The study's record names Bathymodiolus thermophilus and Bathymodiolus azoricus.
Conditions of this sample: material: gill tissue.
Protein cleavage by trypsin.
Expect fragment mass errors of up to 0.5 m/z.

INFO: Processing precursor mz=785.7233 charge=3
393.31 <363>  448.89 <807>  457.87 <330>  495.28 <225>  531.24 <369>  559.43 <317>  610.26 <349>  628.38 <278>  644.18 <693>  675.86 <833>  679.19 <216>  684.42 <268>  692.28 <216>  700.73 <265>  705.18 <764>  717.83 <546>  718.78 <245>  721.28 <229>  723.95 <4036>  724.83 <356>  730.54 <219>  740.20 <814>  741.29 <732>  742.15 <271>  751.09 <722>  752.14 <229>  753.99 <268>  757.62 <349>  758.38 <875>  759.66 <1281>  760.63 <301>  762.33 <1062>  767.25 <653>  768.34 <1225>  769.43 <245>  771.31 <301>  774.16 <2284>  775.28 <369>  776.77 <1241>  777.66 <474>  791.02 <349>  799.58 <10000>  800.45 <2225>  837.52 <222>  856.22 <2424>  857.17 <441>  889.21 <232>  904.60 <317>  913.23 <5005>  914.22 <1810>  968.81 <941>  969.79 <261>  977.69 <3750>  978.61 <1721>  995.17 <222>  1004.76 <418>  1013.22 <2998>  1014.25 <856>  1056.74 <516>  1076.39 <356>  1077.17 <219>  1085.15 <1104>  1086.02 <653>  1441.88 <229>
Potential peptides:
* ADGSAENLPTLTRDEPEQQKR | 0.99
Intensity explained: 63% | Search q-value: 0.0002 | Order not fixed by the main ion series: T10-D14, P16-E17, Q18-R21
Annotation:
- 559.43: y4
- 393.31: y6^2 +PE
- 457.87: y7^2 +E
- 751.09: y12^2
- 799.58: y13^2 +P
- 856.22: y14^2 +L
- 913.23: y15^2 +N
- 977.69: y16^2 +E
- 1013.22: y17^2 +A
- 675.86: y17^3
- 1056.74: y18^2 +S
- 1085.15: y19^2 +G
- 723.95: y19^3
- 762.33: y20^3 +D
- 531.24: b6
- 758.38: b8 +NL
- 1441.88: b14
- 721.28: b14^2
- 768.34: y6-NH3
- 740.20: b8-H2O
- 776.77: b15-H2O^2
- 968.81: y16-H2O^2 or y16-NH3^2
- 769.43: y6-NH3 iso1